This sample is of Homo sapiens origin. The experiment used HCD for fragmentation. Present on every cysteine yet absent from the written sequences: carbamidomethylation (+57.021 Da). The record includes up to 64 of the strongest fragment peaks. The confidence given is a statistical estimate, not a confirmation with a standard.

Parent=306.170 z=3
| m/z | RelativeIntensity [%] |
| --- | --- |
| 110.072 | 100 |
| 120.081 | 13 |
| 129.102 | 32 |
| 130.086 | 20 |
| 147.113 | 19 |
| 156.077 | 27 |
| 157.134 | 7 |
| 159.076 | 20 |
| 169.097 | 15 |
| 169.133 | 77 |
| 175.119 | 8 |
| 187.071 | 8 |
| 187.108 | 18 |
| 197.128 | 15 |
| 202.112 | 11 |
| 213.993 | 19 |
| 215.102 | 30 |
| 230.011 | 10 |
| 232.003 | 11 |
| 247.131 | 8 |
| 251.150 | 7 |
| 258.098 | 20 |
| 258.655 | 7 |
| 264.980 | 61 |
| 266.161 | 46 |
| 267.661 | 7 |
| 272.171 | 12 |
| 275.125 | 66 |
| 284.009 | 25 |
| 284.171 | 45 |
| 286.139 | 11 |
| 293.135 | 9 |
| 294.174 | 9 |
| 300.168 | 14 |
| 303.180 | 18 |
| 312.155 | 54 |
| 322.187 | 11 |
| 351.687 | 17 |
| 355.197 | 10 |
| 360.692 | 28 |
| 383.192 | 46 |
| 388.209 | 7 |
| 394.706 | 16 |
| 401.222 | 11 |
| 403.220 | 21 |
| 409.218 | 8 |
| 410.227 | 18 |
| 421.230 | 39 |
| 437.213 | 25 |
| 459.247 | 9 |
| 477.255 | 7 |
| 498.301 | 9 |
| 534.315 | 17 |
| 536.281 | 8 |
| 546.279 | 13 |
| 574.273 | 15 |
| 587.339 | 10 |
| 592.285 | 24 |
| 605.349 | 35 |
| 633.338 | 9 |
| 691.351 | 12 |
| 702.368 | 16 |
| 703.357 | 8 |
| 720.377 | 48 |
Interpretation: PVDALHHK
Match probability: 0.90
Also possible: n/a
Mods: none; Elemental formula: C41H65N13O11; Calculated monoisotopic mass: 915.4926 Da; Share of listed intensity explained: 72%; Bonds covered: 7 of 7; Neutral mass: 915.488 Da; Order taken from the database: none
Fragment annotation:
mz,ion
110.072,immonium H
169.133,a2
275.125,int HH
312.155,b3
720.377,y6
266.161,y2-H2O
383.192,b4
284.171,y2
421.230,y3
605.349,y5
129.102,y1-H2O
215.102,int VD
360.692,y6++
437.213,int DALH
403.220,y3-H2O
159.076,int DA-CO
130.086,y1-NH3
147.113,y1
410.227,y7++
303.180,y5++
187.108,int VD-CO
534.315,y4
351.687,y6-H2O++
702.368,y6-H2O
197.128,b2
300.168,parent-H2O+++
322.187,int ALH
401.222,y7-H2O++
286.139,int VDA
355.197,a4
459.247,int ALHH
633.338,b6
187.071,int DA
703.357,y6-NH3
247.131,int HH-CO
267.661,y4++
388.209,int LHH
251.150,int LH